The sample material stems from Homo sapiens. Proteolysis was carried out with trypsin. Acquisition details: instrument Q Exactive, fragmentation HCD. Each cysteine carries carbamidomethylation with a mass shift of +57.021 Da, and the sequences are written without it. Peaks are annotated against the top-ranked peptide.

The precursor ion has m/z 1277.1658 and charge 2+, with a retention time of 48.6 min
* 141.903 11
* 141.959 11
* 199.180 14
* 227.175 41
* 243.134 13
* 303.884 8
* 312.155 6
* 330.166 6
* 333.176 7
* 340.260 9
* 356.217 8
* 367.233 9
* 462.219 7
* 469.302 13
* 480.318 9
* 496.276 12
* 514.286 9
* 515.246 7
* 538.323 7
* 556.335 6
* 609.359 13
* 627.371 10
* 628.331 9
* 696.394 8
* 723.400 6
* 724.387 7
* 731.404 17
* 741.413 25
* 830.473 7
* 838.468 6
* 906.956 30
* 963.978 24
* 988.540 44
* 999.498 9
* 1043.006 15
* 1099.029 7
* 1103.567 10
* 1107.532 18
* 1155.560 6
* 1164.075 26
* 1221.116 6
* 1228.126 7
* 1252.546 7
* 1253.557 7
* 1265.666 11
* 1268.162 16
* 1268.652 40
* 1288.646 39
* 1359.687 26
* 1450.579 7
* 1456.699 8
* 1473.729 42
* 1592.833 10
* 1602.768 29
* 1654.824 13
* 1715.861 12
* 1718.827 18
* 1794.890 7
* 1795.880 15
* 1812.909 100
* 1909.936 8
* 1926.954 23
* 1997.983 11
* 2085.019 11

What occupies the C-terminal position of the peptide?
Lysine, K.

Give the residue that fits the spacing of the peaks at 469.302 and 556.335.
The interval measures 87.033 and matches serine (S), residue mass 87.032.

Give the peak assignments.
333.176 [y3 +EGK], 462.219 [y4 +E], 731.404 [y6 +RI], 830.473 [y7 +V], 988.540 [y9 +SA], 1103.567 [y10 +D], 1288.646 [y12 +GQ], 1359.687 [y13 +A], 1473.729 [y14 +N], 1602.768 [y15 +E], 1715.861 [y16 +L], 1812.909 [y17 +P], 906.956 [y17(2+)], 1926.954 [y18 +N], 963.978 [y18(2+)], 1997.983 [y19 +A], 999.498 [y19(2+)], 2085.019 [y20 +S], 1043.006 [y20(2+)], 1107.532 [y21(2+) +E], 1164.075 [y22(2+) +I], 227.175 [b2 +IL], 340.260 [b3 +I], 469.302 [b4 +E], 556.335 [b5 +S], 627.371 [b6 +A], 741.413 [b7 +N], 838.468 [b8 +P], 1265.666 [b12], 1456.699 [y14-17], 1794.890 [y17-18], 1795.880 [y17-17], 1909.936 [y18-17], 1099.029 [y21-17(2+)], 1155.560 [y22-17(2+)], 538.323 [b5-18], 609.359 [b6-18], 723.400 [b7-18], 724.387 [b7-17], 199.180 [a2], 1268.162 [precursor-18(2+)], 1268.652 [precursor-17(2+)], 243.134 [int. IE], 312.155 [int. IES-18], 330.166 [int. IES], 356.217 [int. LIE]

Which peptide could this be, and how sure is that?
1. ILIESANPLENAGQDSAVRIEEGK (secure, 99%)

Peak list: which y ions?
y3, y4, y6, y7, y9, y10, y12, y13, y14, y15, y16, y17, y18, y19, y20, y21 and y22.

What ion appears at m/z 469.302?
m/z 469.302 is assigned as b4, that is, the first 4 residues (ILIE), charge 1+.

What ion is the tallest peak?
At m/z 1812.909 the ion is y17, which denotes the last 17 residues (PLENAGQDSAVRIEEGK), charge 1+.